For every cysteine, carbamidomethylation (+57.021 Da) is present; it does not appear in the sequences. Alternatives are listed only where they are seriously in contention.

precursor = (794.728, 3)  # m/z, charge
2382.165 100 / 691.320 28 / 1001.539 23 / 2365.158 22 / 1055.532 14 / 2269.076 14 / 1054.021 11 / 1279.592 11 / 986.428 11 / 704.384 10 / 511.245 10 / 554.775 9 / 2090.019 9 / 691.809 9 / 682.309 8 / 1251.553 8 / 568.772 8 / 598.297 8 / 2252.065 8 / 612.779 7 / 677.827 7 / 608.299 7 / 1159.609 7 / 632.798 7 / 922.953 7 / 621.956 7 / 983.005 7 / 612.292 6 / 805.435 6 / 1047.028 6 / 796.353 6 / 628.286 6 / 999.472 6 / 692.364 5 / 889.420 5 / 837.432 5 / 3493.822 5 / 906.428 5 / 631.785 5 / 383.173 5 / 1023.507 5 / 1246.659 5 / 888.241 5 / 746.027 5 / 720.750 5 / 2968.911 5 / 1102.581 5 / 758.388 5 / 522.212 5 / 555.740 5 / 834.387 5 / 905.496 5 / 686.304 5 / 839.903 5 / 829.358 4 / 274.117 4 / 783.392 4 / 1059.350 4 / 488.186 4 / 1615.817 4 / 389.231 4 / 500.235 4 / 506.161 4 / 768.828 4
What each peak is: b2 (274.117); b8^2 (500.235); b4-NH3 (522.212); b9^2 (568.772); b10^2 (612.292); b11-H2O^2 (631.785); b12-H2O^2 (682.309); b5 (686.304); b12^2 (691.320); y13^2 (692.364); y6 (704.384); y7 (805.435); b15^2 (839.903); b8 (999.472); y9 (1001.539); b19^2 (1054.021); y10 (1102.581); y11 (1159.609); y12 (1246.659); b19-NH3 (2090.019); y20-NH3 (2252.065); y20 (2269.076); precursor (2382.165)
Putative IDs: {"LCQHFEALHSGTPVTN[Deamidated]SLLEK": "90%"}
Neutral mass: 2381.162 Da

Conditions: The material is from Mus musculus. Conditions of this sample: material: sperm from caudal epididymis; time: 8 weeks old; multiplexed genotypes: Tmem232 knockout and wild type. Enzyme used for proteolysis: trypsin. For these measurements the instrument was timsTOF Pro. Fragment m/z values are singly charged equivalents where a charge could be assigned, and as recorded otherwise.